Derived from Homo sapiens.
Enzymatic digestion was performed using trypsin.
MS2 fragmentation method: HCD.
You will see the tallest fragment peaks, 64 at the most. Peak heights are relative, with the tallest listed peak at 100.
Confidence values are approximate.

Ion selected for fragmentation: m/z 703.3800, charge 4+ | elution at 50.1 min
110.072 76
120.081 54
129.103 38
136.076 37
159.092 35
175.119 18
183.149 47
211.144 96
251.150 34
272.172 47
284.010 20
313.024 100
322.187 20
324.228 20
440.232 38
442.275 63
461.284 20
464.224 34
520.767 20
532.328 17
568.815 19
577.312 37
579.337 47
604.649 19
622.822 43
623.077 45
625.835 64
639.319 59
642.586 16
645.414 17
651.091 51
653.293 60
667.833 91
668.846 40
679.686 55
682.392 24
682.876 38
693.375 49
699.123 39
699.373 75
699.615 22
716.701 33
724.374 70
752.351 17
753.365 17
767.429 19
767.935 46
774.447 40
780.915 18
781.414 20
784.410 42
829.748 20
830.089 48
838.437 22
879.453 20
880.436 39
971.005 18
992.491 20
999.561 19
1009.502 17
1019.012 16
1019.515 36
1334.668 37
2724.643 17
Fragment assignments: 110.072 -> H immonium, 159.092 -> W immonium, 175.119 -> y1, 183.149 -> a2, 211.144 -> b2, 251.150 -> internal-LH, 272.172 -> y2, 322.187 -> internal-LHA, 324.228 -> b3, 440.232 -> y7 2+, 442.275 -> y4, 461.284 -> b4, 532.328 -> b5, 568.815 -> b11 2+, 579.337 -> y5, 604.649 -> y16 3+, 625.835 -> b12 2+, 639.319 -> y11 2+, 645.414 -> b6, 667.833 -> y12 2+, 679.686 -> y19 3+, 693.375 -> y6, 699.123 -> precursor-NH3 4+, 699.373 -> precursor-NH3 4+ M+1, 724.374 -> y13 2+, 767.429 -> b15 2+, 774.447 -> b7, 780.915 -> y14 2+, 781.414 -> y14 2+ M+1, 829.748 -> y23 3+, 830.089 -> y23 3+ M+1, 879.453 -> y7, 999.561 -> b10, 1019.012 -> y19 2+, 1019.515 -> y19 2+ M+1, 1334.668 -> y12
Best hit: PLLHALEPAGHNLLGPATEWNHGLPR
How sure: 0.99
PTMs: none; Monoisotopic mass: 2809.4776 Da; Explained intensity: 60%; Bond coverage: 18 of 25; Protein: Protein STPG3 (STPG3, Q8N7X2); Location: 309-334; Species: Homo sapiens